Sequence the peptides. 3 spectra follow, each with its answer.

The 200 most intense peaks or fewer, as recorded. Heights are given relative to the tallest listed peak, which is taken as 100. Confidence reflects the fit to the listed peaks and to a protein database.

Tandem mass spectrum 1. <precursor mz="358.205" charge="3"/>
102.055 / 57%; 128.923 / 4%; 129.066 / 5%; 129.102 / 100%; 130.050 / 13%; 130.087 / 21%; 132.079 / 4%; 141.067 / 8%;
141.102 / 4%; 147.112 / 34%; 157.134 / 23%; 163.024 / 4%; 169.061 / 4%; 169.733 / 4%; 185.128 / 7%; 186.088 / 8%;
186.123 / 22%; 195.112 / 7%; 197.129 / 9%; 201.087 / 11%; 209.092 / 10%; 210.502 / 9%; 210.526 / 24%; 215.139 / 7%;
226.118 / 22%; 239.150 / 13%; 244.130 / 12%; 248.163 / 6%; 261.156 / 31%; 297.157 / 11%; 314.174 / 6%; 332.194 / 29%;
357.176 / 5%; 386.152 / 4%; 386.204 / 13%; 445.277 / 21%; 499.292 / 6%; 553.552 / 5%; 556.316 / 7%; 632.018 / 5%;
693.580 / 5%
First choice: GKAELELANK - 99%
Ions assigned: 147.112 = y1 +K, 261.156 = y2 +N, 332.194 = y3 +A, 445.277 = y4 +L, 186.123 = b2 +GK, 386.204 = b4 +AE, 499.292 = b5 +L, 129.102 = y1-H2O, 130.087 = y1-NH3, 244.130 = y2-NH3, 556.316 = y5-H2O, 239.150 = b3-H2O, 314.174 = int AEL, 102.055 = imm(E)

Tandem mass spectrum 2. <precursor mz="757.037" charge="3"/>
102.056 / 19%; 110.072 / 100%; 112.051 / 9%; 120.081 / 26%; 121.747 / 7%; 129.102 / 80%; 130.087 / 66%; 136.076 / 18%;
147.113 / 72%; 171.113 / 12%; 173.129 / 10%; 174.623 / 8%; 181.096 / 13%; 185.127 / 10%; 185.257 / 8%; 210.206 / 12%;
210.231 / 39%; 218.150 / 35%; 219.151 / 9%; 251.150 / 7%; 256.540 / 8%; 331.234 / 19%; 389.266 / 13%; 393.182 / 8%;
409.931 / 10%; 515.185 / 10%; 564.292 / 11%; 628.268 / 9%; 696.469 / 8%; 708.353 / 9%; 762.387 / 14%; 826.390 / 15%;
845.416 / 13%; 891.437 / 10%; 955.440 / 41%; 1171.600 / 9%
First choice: RLFM(ox)FDEPTTGLHFDDIAK - 90%
Ions assigned: 147.113 = y1 +K, 218.150 = y2 +A, 331.234 = y3 +I, 708.353 = y6 +FDD, 845.416 = y7 +H, 564.292 = b4, 826.390 = b6 +FD, 955.440 = b7 +E, 129.102 = y1-H2O, 130.087 = y1-NH3, 891.437 = b7-CH4SO, 389.266 = a3, 171.113 = int GL, 185.127 = int IA, 251.150 = int LH, 515.185 = int HFDD, 102.056 = imm(E), 110.072 = imm(H), 120.081 = imm(F), 219.151 = y2+i

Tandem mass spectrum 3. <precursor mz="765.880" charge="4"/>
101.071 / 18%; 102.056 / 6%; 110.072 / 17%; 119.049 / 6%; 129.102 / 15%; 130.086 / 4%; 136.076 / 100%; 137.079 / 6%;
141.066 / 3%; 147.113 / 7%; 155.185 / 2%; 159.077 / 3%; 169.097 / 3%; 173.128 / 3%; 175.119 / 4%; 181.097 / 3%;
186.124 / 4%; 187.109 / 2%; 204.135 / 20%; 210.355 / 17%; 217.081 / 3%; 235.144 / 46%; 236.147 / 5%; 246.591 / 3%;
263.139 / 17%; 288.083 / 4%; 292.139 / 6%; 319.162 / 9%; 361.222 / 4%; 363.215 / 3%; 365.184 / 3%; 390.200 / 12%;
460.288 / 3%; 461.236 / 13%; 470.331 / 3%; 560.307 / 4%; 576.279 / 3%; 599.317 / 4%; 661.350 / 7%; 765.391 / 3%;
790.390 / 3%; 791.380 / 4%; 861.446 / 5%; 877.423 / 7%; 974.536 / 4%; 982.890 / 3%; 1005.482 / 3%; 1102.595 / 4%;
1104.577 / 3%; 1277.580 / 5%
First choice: YVVDRLDLQYQPGHVNASQSETVAADGK - 99%
Ions assigned: 147.113 = y1 +K, 204.135 = y2 +G, 319.162 = y3 +D, 390.200 = y4 +A, 461.236 = y5 +A, 560.307 = y6 +V, 661.350 = y7 +T, 790.390 = y8 +E, 877.423 = y9 +S, 1005.482 = y10 +Q, 1277.580 = y13 +NAS, 263.139 = b2 +YV, 861.446 = b7, 974.536 = b8 +L, 1102.595 = b9 +Q, 129.102 = y1-H2O, 130.086 = y1-NH3, 186.124 = y2-H2O, 187.109 = y2-NH3, 235.144 = a2, 141.066 = int AS-H2O, 159.077 = int AS, 217.081 = int SE, 292.139 = int PGH, 101.071 = imm(Q), 102.056 = imm(E), 110.072 = imm(H), 136.076 = imm(Y), 137.079 = imm(Y)+i, 236.147 = a2+i

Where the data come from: Sample from Cupriavidus necator H16. Biotinylated promoter DNA on streptavidin magnetic beads pulled down proteins from French-press lysates. Eluates were separated by SDS-PAGE, then in-gel reduced, alkylated and trypsin-digested, and desalted on C18 StageTips. Analysis used a 50 cm C18 nanoLC column on a Q Exactive HF, DDA top10 HCD. Proteins were proteolysed with trypsin. Instrument used: Q Exactive HF. The peak lists were processed by MaxQuant, which moves fragments of known charge to their 1+ m/z.